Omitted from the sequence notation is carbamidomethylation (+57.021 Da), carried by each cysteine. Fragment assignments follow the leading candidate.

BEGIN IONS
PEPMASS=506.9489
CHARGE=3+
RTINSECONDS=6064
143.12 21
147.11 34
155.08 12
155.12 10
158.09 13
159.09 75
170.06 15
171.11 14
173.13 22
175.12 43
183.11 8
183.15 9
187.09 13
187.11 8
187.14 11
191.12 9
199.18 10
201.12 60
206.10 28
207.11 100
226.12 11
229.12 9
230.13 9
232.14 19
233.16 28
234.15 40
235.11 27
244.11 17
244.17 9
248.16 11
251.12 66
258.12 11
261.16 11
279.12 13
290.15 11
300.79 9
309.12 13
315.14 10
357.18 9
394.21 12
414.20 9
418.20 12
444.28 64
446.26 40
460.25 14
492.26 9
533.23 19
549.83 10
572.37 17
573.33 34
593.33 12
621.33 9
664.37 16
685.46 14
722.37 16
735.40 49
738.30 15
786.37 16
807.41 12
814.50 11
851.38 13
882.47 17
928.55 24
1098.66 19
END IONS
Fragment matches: 147.11 -> y1; 159.09 -> W immonium; 207.11 -> a2; 234.15 -> y2; 235.11 -> b2; 315.14 -> internal AWG; 357.18 -> internal LNE; 414.20 -> internal GLNE; 444.28 -> y4; 549.83 -> y10^2+; 572.37 -> y5; 685.46 -> y6; 814.50 -> y7; 928.55 -> y8; 1098.66 -> y10
Matches: {"YAWGLNELKPISK": "99%"}
Modified residues: none
Molecular formula: C72H111N17O19
Calculated monoisotopic mass: 1517.8242 Da
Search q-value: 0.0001
Observed mass: 1517.825 Da
Probably co-isolated: MFAAFPTTK [z=2] - 248.16 -> y2; 279.12 -> b2; 446.26 -> y4; 593.33 -> y5; 664.37 -> y6; 735.40 -> y7; 882.47 -> y8

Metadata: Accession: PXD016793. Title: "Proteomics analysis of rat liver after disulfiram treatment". Organism of origin: Rattus norvegicus. Cleavage enzyme: trypsin. Fragmentation: HCD; instrument: Q Exactive.